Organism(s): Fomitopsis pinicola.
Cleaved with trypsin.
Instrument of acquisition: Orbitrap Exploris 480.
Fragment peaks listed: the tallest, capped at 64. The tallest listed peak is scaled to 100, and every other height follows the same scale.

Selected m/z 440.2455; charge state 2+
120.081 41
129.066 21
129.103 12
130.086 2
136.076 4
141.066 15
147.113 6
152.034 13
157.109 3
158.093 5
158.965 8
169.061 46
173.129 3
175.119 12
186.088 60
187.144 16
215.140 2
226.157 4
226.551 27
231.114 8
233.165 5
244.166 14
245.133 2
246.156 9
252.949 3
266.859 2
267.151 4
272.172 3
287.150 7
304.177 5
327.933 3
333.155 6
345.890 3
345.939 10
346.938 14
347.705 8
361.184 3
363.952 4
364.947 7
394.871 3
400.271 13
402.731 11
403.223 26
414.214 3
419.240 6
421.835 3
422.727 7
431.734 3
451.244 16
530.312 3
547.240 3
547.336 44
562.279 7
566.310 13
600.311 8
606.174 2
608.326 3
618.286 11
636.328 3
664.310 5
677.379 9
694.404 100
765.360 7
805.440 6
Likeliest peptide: GQFFRPK
Estimated confidence: near certain, 98%
Modifications: none
Precursor mass error: +0.2 ppm
Peptide ends: one end was not made by the enzyme
Marked peaks:
ion	m/z
y_1	147.113
y_2	244.166
y_3	400.271
y_4	547.336
y_5	694.404
y_5 2+	347.705
b_2	186.088
b_3	333.155
b_5	636.328
y_1-H2O	129.103
y_1-NH3	130.086
y_2-H2O	226.157
y_4-NH3	530.312
y_5-NH3	677.379
y_6-NH3	805.440
y_6-NH3 2+	403.223
b_2-NH3	169.061
a_2	158.093
precursor-NH3 2+	431.734
FR internal	304.177
FFR internal	451.244
imm. F	120.081